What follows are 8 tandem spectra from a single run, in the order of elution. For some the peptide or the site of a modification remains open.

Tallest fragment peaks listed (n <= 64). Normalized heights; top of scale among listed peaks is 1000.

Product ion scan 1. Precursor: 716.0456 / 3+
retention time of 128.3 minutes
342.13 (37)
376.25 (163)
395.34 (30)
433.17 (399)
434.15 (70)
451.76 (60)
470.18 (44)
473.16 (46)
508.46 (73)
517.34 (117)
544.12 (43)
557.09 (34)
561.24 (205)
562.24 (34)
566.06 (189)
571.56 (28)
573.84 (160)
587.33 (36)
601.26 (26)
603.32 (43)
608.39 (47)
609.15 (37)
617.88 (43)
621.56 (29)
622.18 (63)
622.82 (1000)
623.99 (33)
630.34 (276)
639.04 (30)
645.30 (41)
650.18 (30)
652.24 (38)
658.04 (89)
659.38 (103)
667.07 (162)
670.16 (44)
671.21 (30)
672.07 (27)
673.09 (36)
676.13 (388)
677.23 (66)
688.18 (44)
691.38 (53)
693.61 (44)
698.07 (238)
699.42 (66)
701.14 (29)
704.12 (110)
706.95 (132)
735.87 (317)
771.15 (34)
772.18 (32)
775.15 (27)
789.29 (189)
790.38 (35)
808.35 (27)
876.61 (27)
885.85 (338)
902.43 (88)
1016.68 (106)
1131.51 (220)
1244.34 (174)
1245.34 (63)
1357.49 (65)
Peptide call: [TMT6plex]-AYSGS[Phospho]QIDILIDQGK[TMT6plex]
Confidence: 55%
Could also be: [TMT6plex]-AYS[Phospho]GSQIDILIDQGK[TMT6plex], probability 45%
Measured neutral mass: 2145.115 Da
Fragment annotation under the best match:
| m/z | ion |
|---|---|
| 376.25 | y1 |
| 433.17 | y2 |
| 434.15 | y2+i |
| 517.34 | b8-98(2+) |
| 561.24 | y3 |
| 562.24 | y3+i |
| 566.06 | y8(2+) or b8(2+) |
| 573.84 | b9-98(2+) |
| 608.39 | b4 |
| 622.18 | y9(2+) |
| 630.34 | b10-98(2+) |
| 659.38 | y4-17 |
| 676.13 | y4 |
| 735.87 | b11(2+) |
| 775.15 | b5 |
| 789.29 | y5 |
| 790.38 | y5+i |
| 808.35 | b13-98(2+) |
| 885.85 | b14(2+) |
| 902.43 | y6 |
| 1131.51 | b8 |
| 1244.34 | b9 |
| 1245.34 | b9+i |
| 1357.49 | b10 |

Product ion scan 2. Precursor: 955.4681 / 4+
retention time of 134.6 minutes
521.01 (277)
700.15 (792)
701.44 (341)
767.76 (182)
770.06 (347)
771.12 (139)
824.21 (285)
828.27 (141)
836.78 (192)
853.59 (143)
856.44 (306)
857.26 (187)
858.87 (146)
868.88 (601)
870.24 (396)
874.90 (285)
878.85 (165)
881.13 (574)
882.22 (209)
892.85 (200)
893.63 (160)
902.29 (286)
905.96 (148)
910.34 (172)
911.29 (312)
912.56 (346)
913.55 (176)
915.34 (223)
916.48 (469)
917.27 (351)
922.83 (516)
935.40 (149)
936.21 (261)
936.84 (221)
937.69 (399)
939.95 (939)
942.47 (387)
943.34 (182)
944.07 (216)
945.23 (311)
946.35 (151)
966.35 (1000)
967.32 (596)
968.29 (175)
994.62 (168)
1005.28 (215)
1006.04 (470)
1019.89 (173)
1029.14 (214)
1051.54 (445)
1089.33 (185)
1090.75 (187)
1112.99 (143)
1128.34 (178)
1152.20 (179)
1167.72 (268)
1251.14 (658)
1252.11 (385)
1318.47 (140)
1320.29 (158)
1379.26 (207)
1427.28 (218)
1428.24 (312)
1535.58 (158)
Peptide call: [TMT6plex]-GAM[Oxidation]PPAPVPPGTPAPPGPATM[Oxidation]MPDGTLGLT[Phospho]PPTTER
Confidence: 45%
Could also be: [TMT6plex]-GAM[Oxidation]PPAPVPPGTPAPPGPATMM[Oxidation]PDGTLGLT[Phospho]PPTTER, probability 40%
Measured neutral mass: 3817.843 Da
Fragment annotation under the best match:
| m/z | ion |
|---|---|
| 700.15 | y6 |
| 767.76 | y14(2+) |
| 770.06 | b6 |
| 771.12 | b6+i |
| 881.13 | y7 |
| 882.22 | y7+i |
| 966.35 | b8 |
| 967.32 | b8+i |
| 1051.54 | y9 |
| 1251.14 | y24(2+) |
| 1318.47 | b12 |
| 1427.28 | y28(2+) |

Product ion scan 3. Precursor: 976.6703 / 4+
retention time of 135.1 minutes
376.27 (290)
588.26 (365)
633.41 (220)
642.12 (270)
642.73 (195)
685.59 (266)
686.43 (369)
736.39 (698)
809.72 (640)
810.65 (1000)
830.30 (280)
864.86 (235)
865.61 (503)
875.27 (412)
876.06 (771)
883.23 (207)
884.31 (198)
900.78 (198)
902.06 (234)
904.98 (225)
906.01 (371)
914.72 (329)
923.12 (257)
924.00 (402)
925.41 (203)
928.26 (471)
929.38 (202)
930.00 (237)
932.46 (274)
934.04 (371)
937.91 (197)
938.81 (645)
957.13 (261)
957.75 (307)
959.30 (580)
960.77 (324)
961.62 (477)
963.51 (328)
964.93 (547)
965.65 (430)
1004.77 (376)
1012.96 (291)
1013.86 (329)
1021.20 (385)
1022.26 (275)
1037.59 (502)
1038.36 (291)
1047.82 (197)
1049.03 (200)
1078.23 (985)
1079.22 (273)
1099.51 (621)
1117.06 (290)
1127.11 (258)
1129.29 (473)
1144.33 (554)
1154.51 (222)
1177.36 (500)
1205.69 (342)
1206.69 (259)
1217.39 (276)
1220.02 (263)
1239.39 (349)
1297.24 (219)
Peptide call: [Acetyl]-M[Oxidation]NGPVDGLC[Carbamidomethyl]DHS[Phospho]LSEEGAFMFTSESVGEGHPDK[TMT6plex]
Confidence: 40%
Could also be: [Acetyl]-M[Oxidation]NGPVDGLC[Carbamidomethyl]DHSLS[Phospho]EEGAFMFTSESVGEGHPDK[TMT6plex], probability 35%; [Acetyl]-MNGPVDGLC[Carbamidomethyl]DHS[Phospho]LSEEGAFM[Oxidation]FTSESVGEGHPDK[TMT6plex], probability 10%
Measured neutral mass: 3902.652 Da
Fragment annotation under the best match:
| m/z | ion |
|---|---|
| 376.27 | y1 |
| 588.26 | y3 |
| 876.06 | b15(2+) |
| 930.00 | y23(3+) |
| 1004.77 | b18(2+) |
| 1012.96 | y17(2+) |
| 1154.51 | y9 |
| 1217.39 | b21(2+) |

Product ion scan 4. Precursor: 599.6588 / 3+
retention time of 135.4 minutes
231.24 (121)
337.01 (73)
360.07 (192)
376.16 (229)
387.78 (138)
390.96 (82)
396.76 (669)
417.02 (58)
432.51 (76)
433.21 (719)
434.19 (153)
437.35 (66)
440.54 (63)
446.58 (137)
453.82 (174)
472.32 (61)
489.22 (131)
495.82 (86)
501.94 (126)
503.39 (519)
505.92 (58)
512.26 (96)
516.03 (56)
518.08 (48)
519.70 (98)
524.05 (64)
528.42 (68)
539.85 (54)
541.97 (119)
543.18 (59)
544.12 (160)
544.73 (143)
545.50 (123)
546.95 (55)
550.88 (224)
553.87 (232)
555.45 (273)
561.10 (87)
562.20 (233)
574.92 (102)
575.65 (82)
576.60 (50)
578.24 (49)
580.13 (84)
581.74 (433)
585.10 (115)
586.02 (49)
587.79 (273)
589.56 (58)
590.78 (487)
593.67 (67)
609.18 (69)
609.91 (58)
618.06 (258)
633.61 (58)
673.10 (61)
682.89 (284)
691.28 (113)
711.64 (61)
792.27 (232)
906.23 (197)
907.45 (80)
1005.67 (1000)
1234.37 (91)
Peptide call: [TMT6plex]-IWS[Phospho]PLVTEEGK[TMT6plex]
Confidence: 99%
Chemical formula: C74[13C]8H132N15[15N]2O25P
Measured neutral mass: 1795.955 Da
Fragment annotation:
| m/z | ion |
|---|---|
| 376.16 | y1 |
| 387.78 | y5-18(2+) |
| 396.76 | y5(2+) |
| 433.21 | y2 |
| 434.19 | y2+i |
| 446.58 | y6(2+) |
| 453.82 | b5(2+) |
| 503.39 | b6(2+) |
| 544.73 | b7-18(2+) |
| 553.87 | b7(2+) |
| 562.20 | y3 |
| 593.67 | p-18(3+) |
| 609.18 | b8-18(2+) |
| 618.06 | b8(2+) |
| 682.89 | b9(2+) |
| 691.28 | y4 |
| 792.27 | y5 |
| 906.23 | b5 |

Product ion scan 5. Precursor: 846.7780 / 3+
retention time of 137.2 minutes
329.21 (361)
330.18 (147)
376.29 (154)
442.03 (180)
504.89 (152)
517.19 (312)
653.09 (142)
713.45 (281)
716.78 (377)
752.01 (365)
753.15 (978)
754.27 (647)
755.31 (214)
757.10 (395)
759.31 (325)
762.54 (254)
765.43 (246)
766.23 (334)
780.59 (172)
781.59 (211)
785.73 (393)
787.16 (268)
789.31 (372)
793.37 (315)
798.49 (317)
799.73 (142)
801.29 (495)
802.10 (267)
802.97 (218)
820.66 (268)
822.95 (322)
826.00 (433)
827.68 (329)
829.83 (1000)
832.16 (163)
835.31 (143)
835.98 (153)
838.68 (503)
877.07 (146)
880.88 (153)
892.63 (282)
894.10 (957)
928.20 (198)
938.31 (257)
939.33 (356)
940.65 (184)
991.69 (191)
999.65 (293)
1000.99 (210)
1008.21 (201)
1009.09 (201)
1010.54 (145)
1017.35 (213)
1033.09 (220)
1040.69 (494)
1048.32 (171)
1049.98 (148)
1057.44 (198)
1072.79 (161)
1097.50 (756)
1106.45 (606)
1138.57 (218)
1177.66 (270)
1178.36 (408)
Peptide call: [TMT6plex]-RISIVES[Phospho]C[Carbamidomethyl]FGAAGQPLTIPGR
Confidence: 85%
Chemical formula: C105[13C]4H182N30[15N]O34PS
Measured neutral mass: 2537.312 Da
Fragment annotation:
| m/z | ion |
|---|---|
| 329.21 | y3 |
| 752.01 | b12-98(2+) |
| 765.43 | b11(2+) |
| 780.59 | b13-98(2+) or b5-18 |
| 798.49 | b5 |
| 801.29 | b12(2+) |
| 829.83 | b13(2+) |
| 928.20 | y18-98(2+) |
| 938.31 | y9 |

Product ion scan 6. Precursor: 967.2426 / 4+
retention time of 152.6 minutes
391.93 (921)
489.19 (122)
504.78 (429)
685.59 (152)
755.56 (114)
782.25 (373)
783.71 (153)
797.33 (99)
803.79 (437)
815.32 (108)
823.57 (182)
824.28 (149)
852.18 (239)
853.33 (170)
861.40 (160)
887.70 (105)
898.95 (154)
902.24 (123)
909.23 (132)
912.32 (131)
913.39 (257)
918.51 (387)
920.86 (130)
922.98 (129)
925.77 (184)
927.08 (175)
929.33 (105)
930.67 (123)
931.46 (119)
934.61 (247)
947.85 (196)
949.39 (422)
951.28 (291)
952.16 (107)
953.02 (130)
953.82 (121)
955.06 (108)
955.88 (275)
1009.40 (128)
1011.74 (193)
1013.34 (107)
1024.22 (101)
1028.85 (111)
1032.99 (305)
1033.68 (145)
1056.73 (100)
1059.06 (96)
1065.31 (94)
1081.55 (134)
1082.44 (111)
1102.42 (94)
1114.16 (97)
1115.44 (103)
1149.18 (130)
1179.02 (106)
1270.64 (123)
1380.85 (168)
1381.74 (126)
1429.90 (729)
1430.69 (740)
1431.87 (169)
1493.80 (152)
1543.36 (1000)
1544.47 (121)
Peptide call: [TMT6plex]-YSVHSIDTAATSTT[Phospho]PPGS[Phospho]PPPPPPLPEPPVLK[TMT6plex]
Confidence: 10%
Could also be: [TMT6plex]-YSVHS[Phospho]IDTAATSTTPPGS[Phospho]PPPPPPLPEPPVLK[TMT6plex], probability 10%; [TMT6plex]-YS[Phospho]VHSIDTAATSTTPPGS[Phospho]PPPPPPLPEPPVLK[TMT6plex], probability 10%; [TMT6plex]-YSVHS[Phospho]IDTAATSTT[Phospho]PPGSPPPPPPLPEPPVLK[TMT6plex], probability 5%
Measured neutral mass: 3864.941 Da
Fragment annotation under the best match:
| m/z | ion |
|---|---|
| 391.93 | y5(2+) |
| 489.19 | y2 |
| 504.78 | y7(2+) |
| 685.59 | y4 |
| 755.56 | y12(2+) |
| 782.25 | y5 or b13(2+) |
| 949.39 | b17-98(2+) |
| 1013.34 | y17(2+) |
| 1032.99 | b18-98(2+) |
| 1081.55 | b19-98(2+) |
| 1179.02 | b20(2+) or b21-98(2+) |
| 1380.85 | b25-98(2+) |
| 1429.90 | b25(2+) |
| 1493.80 | b27-98(2+) |

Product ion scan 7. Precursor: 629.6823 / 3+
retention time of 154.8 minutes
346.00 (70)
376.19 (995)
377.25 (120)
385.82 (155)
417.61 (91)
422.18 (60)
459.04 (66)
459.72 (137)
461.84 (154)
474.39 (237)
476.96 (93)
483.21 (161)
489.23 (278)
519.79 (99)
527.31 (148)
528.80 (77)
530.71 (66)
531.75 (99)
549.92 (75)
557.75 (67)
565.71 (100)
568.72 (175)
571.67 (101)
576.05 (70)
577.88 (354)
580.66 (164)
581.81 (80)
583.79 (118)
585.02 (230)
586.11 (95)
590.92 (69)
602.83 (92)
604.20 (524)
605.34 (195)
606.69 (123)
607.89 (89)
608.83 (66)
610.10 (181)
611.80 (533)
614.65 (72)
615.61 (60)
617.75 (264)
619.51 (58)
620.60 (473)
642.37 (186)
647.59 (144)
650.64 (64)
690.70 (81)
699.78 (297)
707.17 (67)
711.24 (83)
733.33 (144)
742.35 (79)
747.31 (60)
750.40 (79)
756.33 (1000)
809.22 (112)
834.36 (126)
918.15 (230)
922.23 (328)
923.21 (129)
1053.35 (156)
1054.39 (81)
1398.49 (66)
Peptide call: [TMT6plex]-IIS[Phospho]SVIMTEDIK[TMT6plex]
Confidence: 55%
Could also be: [TMT6plex]-IISS[Phospho]VIMTEDIK[TMT6plex], probability 45%
Measured neutral mass: 1886.025 Da
Fragment annotation under the best match:
| m/z | ion |
|---|---|
| 376.19 | y1 |
| 377.25 | y1+i |
| 417.61 | y5(2+) |
| 461.84 | b6(2+) |
| 483.21 | y6(2+) |
| 489.23 | y2 |
| 527.31 | b7(2+) |
| 528.80 | b8-98(2+) |
| 530.71 | y7-18(2+) |
| 568.72 | b8-18(2+) |
| 577.88 | b8(2+) |
| 604.20 | y3 |
| 605.34 | y3+i |
| 642.37 | b9(2+) |
| 650.64 | b10-98(2+) |
| 690.70 | b10-18(2+) |
| 699.78 | b10(2+) |
| 711.24 | b5-98 |
| 733.33 | y4 |
| 747.31 | b11-18(2+) |
| 756.33 | b11(2+) |
| 809.22 | b5 |
| 834.36 | y5 |
| 922.23 | b6 |
| 923.21 | b6+i |
| 1053.35 | b7 |
| 1054.39 | b7+i |
| 1398.49 | b10 |

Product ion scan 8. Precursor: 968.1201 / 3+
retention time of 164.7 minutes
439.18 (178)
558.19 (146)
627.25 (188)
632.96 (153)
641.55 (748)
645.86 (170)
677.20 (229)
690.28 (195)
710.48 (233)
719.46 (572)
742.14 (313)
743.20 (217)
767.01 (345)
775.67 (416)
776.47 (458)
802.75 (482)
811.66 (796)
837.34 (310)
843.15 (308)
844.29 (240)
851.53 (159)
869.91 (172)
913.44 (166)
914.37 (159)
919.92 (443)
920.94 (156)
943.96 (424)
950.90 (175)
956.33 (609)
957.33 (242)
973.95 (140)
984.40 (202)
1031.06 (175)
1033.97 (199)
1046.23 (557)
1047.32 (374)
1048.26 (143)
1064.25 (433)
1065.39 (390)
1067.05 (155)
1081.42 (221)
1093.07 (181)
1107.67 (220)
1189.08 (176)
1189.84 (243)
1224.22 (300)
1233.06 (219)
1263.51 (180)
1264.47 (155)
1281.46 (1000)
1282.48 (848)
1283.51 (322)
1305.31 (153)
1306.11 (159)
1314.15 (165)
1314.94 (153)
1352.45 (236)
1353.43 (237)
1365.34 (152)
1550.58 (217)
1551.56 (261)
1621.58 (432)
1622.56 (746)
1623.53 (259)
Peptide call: [TMT6plex]-TS[Phospho]TFC[Carbamidomethyl]GTPEFLAPEVLTDTSYTR
Confidence: 45%
Could also be: [TMT6plex]-TST[Phospho]FC[Carbamidomethyl]GTPEFLAPEVLTDTSYTR, probability 20%; [TMT6plex]-T[Phospho]STFC[Carbamidomethyl]GTPEFLAPEVLTDTSYTR, probability 15%; [TMT6plex]-TSTFC[Carbamidomethyl]GT[Phospho]PEFLAPEVLTDTSYTR, probability 5%
Measured neutral mass: 2901.338 Da
Fragment annotation under the best match:
| m/z | ion |
|---|---|
| 439.18 | y3 |
| 627.25 | y5 |
| 641.55 | y11(2+) |
| 677.20 | y12(2+) |
| 742.14 | y6 |
| 775.67 | b11(2+) |
| 811.66 | b12(2+) |
| 843.15 | y7 |
| 919.92 | y16(2+) |
| 956.33 | y8 |
| 957.33 | y8+i |
| 973.95 | b15(2+) |
| 1046.23 | b7-18 |
| 1047.32 | b7-18+i |
| 1064.25 | b7 |
| 1081.42 | b17(2+) |
| 1189.08 | b19(2+) |
| 1263.51 | y11-18 |
| 1264.47 | y11-18+i |
| 1281.46 | y11 |
| 1282.48 | y11+i |
| 1314.15 | b21(2+) |
| 1352.45 | y12 |
| 1353.43 | y12+i |
| 1550.58 | b11 |
| 1551.56 | b11+i |
| 1621.58 | b12 |

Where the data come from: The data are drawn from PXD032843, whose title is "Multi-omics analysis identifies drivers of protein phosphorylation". This one is from Mus musculus. The protease used was trypsin. Fragmented using CID. Fragment m/z values are accurate only to about 0.5.